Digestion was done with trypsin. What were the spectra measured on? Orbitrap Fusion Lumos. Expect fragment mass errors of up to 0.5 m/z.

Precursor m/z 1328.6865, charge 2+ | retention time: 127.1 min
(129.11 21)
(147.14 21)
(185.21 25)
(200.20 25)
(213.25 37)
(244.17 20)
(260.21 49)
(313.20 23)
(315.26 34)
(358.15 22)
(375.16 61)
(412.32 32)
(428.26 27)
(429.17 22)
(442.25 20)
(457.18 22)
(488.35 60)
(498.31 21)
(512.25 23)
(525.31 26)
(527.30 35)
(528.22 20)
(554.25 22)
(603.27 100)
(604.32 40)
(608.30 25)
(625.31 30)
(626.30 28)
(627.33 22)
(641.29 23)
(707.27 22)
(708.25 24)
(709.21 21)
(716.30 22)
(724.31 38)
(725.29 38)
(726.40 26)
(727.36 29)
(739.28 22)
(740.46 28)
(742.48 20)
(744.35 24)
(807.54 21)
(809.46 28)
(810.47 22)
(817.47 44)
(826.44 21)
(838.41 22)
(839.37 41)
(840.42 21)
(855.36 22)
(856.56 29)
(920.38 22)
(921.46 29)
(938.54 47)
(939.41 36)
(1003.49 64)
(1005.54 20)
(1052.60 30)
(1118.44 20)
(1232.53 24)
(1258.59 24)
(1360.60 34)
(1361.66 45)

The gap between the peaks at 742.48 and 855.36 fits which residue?
Gap: 112.88 | Match: leucine or isoleucine (L/I) | Residue mass: 113.08

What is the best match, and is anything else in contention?
- VLAQDNTLTIQVGANDGETIDIDLK (confidence 99%)

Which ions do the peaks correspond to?
129.11 = y1-H2O; 147.14 = y1; 185.21 = a2; 213.25 = b2; 260.21 = y2; 358.15 = y3-NH3; 375.16 = y3; 412.32 = b4; 488.35 = y4; 527.30 = b5; 603.27 = y5; 604.32 = y5 isotope; 641.29 = b6; 716.30 = y6; 724.31 = b7-H2O; 742.48 = b7; 817.47 = y7; 838.41 = b8-NH3; 855.36 = b8; 938.54 = b9-H2O; 939.41 = b9-H2O isotope; 1003.49 = y9; 1052.60 = b10-NH3; 1118.44 = y10; 1232.53 = y11; 1360.60 = y13

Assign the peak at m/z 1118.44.
The ion y10 gives the peak at m/z 1118.44; it corresponds to the last 10 residues (DGETIDIDLK), charge 1+.

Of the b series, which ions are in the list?
b2, b4, b5, b6, b7 and b8.

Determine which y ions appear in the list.
y1, y2, y3, y4, y5, y6, y7, y9, y10, y11 and y13.